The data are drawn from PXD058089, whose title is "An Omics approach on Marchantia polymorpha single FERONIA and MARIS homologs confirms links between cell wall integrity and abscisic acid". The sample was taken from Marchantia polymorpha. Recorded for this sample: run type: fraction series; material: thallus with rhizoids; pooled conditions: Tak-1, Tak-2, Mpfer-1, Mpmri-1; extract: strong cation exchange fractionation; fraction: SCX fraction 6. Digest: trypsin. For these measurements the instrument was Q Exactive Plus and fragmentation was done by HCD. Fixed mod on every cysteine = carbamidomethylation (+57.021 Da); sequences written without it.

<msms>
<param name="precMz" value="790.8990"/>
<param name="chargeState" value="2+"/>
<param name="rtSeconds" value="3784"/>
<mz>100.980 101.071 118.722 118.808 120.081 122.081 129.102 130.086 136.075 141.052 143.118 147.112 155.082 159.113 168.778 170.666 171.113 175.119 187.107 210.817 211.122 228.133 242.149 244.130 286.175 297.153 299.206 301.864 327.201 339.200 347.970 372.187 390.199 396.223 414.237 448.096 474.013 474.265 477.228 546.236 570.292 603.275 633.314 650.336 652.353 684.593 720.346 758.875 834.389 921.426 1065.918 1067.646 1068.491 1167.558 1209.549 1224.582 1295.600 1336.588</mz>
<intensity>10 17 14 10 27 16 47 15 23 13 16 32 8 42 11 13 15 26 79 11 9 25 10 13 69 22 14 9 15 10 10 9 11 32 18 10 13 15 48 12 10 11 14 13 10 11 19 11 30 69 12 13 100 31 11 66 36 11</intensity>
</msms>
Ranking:
1. SVVAGVFSNSGVSENK (prob. 99%)
Formula: C67H109N19O25
Error: -0.5 ppm
Share of listed intensity explained: 68%
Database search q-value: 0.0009
Species: Marchantia polymorpha
Precursor neutral mass: 1579.783 Da
Peak annotations: {"120.081": "immonium F", "129.102": "y1-H2O", "130.086": "y1-NH3", "143.118": "int(VA-CO)", "147.112": "y1", "159.113": "a2", "171.113": "int(VA)", "187.107": "b2", "228.133": "int(VAG)", "244.130": "y2-NH3", "286.175": "b3", "327.201": "int(VVAG)", "339.200": "b4-H2O", "372.187": "y3-H2O", "390.199": "y3", "396.223": "b5-H2O", "414.237": "b5", "477.228": "y4", "633.314": "y6", "720.346": "y7", "834.389": "y8", "921.426": "y9", "1068.491": "y10", "1167.558": "y11", "1224.582": "y12", "1295.600": "y13"}